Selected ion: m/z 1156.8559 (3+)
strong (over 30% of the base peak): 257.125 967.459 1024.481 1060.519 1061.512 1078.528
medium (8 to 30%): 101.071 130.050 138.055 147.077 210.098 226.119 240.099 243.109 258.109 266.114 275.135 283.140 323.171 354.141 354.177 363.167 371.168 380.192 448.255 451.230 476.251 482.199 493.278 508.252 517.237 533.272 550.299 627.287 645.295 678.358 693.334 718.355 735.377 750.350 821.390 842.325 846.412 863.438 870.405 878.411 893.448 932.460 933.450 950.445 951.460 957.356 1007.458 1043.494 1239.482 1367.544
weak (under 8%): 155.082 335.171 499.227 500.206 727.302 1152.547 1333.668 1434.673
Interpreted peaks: 101.07 a1, 130.05 y1-17, 147.08 y1, 155.08 internal GP, 226.12 internal QP, 243.11 internal NQ, 257.13 y2-18, 258.11 y2-17, 266.11 b3-17, 275.14 y2, 283.14 b3, 323.17 internal PPQ, 354.18 internal PQQ, 363.17 b4-17, 371.17 internal GGQQ, 380.19 b4, 451.23 internal PPQQ, 476.25 b5-17, 493.28 b5, 500.21 y5-17, 508.25 internal PQQGP, 517.24 y5, 533.27 b6-17, 550.30 b6, 645.30 y6, 718.36 b8-17, 735.38 b8, 846.41 b9-17, 863.44 b9, 870.41 y8, 932.46 b10-18, 933.45 b10-17, 967.46 y9, 1007.46 y10-17, 1024.48 y10, 1060.52 b11-18, 1061.51 b11-17, 1078.53 b11, 1152.55 y11, 1434.67 y14
Peptide call: QGPPLGGQQSQPSAGDGNQDDGPQQGPPQQGGQQQ (near certain)
Modified residues: none | Theoretical neutral mass: 3467.5322 Da | Mass error: +3.9 ppm | Intensity explained: 76% | Bond coverage: 16 of 34 | Order not shown by the fragments: Q1-P3, G7-Q8, S10-Q11, P12-D21, G22-Q24, P28-Q29, G31-Q33

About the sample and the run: Organism(s): Homo sapiens. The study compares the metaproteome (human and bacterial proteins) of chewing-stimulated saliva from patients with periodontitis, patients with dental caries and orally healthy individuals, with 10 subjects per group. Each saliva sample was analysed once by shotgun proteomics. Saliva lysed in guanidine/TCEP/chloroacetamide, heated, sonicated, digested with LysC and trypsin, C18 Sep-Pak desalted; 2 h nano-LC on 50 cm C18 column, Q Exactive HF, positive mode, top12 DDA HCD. Experimental condition: material: stimulated saliva; extract: LysC and trypsin digest; method: nano-LC C18 reversed phase, Q Exactive HF, top12 DDA HCD. Fragmentation technique: HCD.